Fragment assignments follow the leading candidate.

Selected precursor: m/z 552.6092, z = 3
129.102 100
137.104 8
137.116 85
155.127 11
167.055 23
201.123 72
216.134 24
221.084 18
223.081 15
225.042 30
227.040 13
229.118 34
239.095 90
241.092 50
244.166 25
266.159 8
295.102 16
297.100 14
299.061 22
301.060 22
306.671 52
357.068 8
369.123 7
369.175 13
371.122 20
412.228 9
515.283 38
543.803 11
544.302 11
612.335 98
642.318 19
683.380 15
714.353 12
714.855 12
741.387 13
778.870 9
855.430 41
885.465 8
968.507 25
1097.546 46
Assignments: y2 244.166 | y5 515.283 | y6 612.335 | y6++ 306.671 | y9 885.465 | y11 1097.546 | y14++ 714.353 | y15++ 778.870 | b2 229.118 | y1-H2O 129.102 | a2 201.123 | PPSS internal 369.175 | y14++ 13C 714.855
First choice: VEDSKPDTTAPPSSPK [near certain]
Error: +0.5 ppm | Matched intensity: 45% | Bond coverage: 7 of 15 | Organism: Homo sapiens | Residues the ladder does not order: D3-K5, P6-D7, T8-A10, P12-S14, P15-K16

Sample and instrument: Taxon: Homo sapiens. The technique used to fragment the peptides was HCD.